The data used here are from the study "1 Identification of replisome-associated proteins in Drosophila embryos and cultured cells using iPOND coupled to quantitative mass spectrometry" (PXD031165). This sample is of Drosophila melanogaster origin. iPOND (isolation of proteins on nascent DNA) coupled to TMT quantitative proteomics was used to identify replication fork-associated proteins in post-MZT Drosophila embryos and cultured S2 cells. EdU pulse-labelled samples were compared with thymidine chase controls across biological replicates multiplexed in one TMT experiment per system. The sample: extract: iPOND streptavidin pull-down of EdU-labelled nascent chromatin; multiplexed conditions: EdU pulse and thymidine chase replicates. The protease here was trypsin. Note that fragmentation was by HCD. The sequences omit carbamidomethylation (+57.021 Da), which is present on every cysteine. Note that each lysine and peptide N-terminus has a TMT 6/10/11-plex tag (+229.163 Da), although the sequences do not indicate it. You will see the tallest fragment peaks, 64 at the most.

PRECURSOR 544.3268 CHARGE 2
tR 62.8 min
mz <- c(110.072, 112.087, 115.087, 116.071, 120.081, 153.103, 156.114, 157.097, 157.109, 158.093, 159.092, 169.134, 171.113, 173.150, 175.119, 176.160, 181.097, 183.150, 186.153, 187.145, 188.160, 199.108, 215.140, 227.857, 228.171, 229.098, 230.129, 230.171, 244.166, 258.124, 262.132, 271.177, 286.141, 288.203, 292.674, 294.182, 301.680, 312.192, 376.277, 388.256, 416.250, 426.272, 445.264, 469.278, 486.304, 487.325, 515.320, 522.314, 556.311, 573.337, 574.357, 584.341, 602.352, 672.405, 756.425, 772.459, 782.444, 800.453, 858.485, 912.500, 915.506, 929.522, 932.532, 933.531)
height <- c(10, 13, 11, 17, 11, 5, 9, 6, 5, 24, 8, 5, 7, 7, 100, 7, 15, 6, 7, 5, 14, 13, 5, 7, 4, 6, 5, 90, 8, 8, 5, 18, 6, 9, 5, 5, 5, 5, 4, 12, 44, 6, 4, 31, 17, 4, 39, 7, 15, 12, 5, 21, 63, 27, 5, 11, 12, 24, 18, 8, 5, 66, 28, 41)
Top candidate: WVSPTLR, 0.98
PTMs: only the fixed ones; Calculated mass: 1086.6389 Da; Precursor mass error: +0.2 ppm; Share of listed intensity explained: 65%; Protein: Large ribosomal subunit protein mL44 (mRpL44, Q7K141); Position in protein: 45-51; Protein's organism: Drosophila melanogaster; Stretches of unproven order: P4-T5
Ion assignments: y1 at 175.12; y2 at 288.20; y4 at 486.30; y5 at 573.34; y6 at 672.41; b1 at 416.25; b2 at 515.32; b3 at 602.35; b5 at 800.45; y1-H2O at 157.11; y1-NH3 at 158.09; y2-NH3 at 271.18; y4-NH3 at 469.28; y5-NH3 at 556.31; b3-H2O at 584.34; b5-H2O at 782.44; a1 at 388.26; a2 at 487.33; a3 at 574.36; a5 at 772.46; int(PT-CO) at 171.11; int(PT-H2O) at 181.10; int(TL-CO) at 187.15; int(PT) at 199.11; int(TL) at 215.14; int(SPT) at 286.14; int(PTL-H2O) at 294.18; int(PTL) at 312.19; immonium R-NH3 at 112.09; immonium W at 159.09; whole tag at 230.17